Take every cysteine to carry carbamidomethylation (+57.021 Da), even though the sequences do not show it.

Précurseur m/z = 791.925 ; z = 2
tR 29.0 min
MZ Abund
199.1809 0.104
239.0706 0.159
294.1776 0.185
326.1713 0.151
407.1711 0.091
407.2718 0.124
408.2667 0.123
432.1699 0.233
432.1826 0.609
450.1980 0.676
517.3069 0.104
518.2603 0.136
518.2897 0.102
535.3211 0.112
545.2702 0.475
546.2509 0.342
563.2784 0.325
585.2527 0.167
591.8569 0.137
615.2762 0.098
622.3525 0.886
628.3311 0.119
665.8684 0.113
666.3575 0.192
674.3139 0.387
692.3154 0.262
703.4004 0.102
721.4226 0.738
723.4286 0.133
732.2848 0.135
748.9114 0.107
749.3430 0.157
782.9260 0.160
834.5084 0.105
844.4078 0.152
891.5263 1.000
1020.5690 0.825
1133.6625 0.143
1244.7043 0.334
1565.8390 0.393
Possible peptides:
  SFNTLEGLVSQIFK (0.99)
Calculated monoisotopic mass: 1581.8403 Da
Cleavages seen: 9 of 13
Protein: Protein phosphatase 2C homolog 4 (PTC4, P38089)
Residues: 144-157
Taxon: Saccharomyces cerevisiae
Neutral mass: 1581.835 Da
Order not fixed by the main ion series: S1-T4, F13-K14
Explained peaks: 294.1776 is y2; 407.2718 is y3; 432.1826 is b4-H2O; 450.1980 is b4; 518.2897 is y4-NH3; 535.3211 is y4; 545.2702 is b5-H2O; 546.2509 is b5-NH3; 563.2784 is b5; 622.3525 is y5; 665.8684 is y12-H2O++; 666.3575 is y12-NH3++; 674.3139 is b6-H2O; 692.3154 is b6; 703.4004 is y6-H2O; 721.4226 is y6; 749.3430 is b7; 782.9260 is precursor-H2O++; 834.5084 is y7; 844.4078 is b8-H2O; 891.5263 is y8; 1020.5690 is y9; 1133.6625 is y10

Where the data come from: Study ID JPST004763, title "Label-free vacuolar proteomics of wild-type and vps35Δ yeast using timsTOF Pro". organism=Saccharomyces cerevisiae. Experimental condition: strain: BY4741; material: isolated vacuoles; genotype: vps35 deletion; time: stationary phase. The proteins underwent trypsin digestion. Recorded on timsTOF Pro.